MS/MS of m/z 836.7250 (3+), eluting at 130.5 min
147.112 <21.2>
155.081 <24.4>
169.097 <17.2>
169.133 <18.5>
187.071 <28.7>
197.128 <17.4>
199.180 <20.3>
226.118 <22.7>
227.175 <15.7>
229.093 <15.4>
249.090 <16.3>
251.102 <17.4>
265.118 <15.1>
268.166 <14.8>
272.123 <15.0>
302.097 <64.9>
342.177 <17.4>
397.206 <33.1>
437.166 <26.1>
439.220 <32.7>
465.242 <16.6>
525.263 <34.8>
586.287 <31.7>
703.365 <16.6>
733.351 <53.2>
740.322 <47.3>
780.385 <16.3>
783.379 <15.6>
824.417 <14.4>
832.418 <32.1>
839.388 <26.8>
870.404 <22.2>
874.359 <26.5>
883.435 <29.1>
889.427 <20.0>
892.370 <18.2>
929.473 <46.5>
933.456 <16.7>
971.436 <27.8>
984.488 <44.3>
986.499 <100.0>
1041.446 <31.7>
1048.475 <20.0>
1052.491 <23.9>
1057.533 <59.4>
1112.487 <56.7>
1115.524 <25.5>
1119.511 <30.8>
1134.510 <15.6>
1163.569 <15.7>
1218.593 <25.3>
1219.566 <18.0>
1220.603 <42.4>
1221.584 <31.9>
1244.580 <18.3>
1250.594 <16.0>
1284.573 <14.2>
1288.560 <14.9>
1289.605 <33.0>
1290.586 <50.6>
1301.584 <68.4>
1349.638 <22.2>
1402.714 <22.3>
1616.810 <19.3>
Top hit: ADDYPASTAPGIEYAGPVFFYEK - confident, 99%
PTMs: none | Elemental formula: C118H162N24O37 | Theoretical neutral mass: 2507.1533 Da | Matched intensity: 41% | From protein: Uncharacterized protein (B9G79_15905, A0A1Z3NDL1) | Residues: 214-236
What each peak is:
- 147.112: y1
- 187.071: b2
- 226.118: internal APG
- 268.166: internal PGI
- 302.097: b3
- 397.206: internal PGIE
- 439.220: y3
- 465.242: y7²⁺
- 525.263: internal PASTAP
- 586.287: y4
- 733.351: y5
- 832.418: y6
- 874.359: b9-H2O
- 892.370: b9
- 929.473: y7
- 986.499: y8
- 1057.533: y9
- 1220.603: y10
- 1288.560: b13
- 1349.638: y11
- 1616.810: y14

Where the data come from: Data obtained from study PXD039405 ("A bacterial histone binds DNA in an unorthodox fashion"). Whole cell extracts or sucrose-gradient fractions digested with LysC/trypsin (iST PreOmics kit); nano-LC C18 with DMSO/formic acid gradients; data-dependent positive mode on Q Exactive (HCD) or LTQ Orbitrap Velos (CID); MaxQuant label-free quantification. The sample: organism: Bdellovibrio bacteriovorus; material: cells; extract: whole cell extract; method: Q Exactive, HCD, 120 min gradient. Proteins were proteolysed with trypsin. For these spectra the fragmentation method was HCD.